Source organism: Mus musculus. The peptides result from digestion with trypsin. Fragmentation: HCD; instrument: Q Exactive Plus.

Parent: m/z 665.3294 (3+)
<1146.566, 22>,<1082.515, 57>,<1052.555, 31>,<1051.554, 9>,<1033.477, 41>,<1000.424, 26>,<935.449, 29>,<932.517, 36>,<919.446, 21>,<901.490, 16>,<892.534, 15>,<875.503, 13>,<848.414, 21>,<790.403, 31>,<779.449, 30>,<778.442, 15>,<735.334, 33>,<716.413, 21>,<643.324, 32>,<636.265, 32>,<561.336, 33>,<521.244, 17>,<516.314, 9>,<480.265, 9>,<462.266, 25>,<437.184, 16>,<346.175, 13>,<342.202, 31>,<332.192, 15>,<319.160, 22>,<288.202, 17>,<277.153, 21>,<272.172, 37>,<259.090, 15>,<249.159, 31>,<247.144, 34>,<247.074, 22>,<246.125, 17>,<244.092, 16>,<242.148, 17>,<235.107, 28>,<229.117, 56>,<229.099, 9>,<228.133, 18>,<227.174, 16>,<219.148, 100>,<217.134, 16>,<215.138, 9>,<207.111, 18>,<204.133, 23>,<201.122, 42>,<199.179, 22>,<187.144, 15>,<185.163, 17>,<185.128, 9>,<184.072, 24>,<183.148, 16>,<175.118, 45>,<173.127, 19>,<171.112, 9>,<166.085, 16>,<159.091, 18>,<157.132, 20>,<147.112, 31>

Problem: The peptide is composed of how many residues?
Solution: Residues: 16.

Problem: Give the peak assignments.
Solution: y1 +R 175.12; y2 +P 272.17; y4 +AH 480.27; y5 +Y 643.32; y6 +F 790.40; y7 +E 919.45; y8 +N 1033.48; y9 +L 1146.57; b2 +ID 229.12; b3 +L 342.20; b7 848.41; a2 201.12

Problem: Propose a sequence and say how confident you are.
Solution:
1. IDLLMDFLNEFYAHPR (90%)

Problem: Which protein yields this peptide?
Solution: Potassium channel subfamily T member 1 (Kcnt1, Q6ZPR4), residues 350 to 365; number of other genes with the same peptide: 1.

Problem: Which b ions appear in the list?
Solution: b2, b3 and b7.